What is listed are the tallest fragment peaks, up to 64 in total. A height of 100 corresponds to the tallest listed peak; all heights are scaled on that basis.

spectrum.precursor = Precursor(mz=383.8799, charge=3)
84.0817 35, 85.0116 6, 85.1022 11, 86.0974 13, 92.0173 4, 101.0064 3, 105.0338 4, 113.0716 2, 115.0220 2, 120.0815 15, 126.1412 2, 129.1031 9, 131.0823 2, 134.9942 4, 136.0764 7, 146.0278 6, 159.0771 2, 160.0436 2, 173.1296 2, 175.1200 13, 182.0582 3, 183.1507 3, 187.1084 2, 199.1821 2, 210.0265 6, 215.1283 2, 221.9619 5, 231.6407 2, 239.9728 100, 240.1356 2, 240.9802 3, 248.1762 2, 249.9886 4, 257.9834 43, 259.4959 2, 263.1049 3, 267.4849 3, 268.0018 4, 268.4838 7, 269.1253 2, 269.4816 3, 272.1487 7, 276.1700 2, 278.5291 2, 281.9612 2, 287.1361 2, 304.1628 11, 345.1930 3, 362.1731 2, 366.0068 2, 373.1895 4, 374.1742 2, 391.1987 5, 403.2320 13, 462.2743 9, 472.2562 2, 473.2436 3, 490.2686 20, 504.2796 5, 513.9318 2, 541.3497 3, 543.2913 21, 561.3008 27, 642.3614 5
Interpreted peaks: 175.1200: y1 +R | 304.1628: y2 +E | 403.2320: y3 +V | 504.2796: y4 +T | 561.3008: y5 +G | 276.1700: b2 +KF | 391.1987: b3 +D | 490.2686: b4 +V | 287.1361: y2-NH3 | 543.2913: y5-H2O | 272.1487: y5-H2O++ | 642.3614: y6-H2O | 373.1895: b3-H2O | 374.1742: b3-NH3 | 472.2562: b4-H2O | 473.2436: b4-NH3 | 248.1762: a2 | 462.2743: a4 | 362.1731: int. FDV | 84.0817: imm. K-NH3 | 120.0815: imm. F
Peptide: KFDVVGTVER [confident, 99%]
Mods: none
Formula: C51H84N14O16
Share of listed intensity explained: 41%
Cleavages seen: 8 of 9
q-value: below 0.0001
Precursor neutral mass: 1148.618 Da
Residues the ladder does not order: K1-F2

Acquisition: The protease used was trypsin. Note that the instrument was Q Exactive.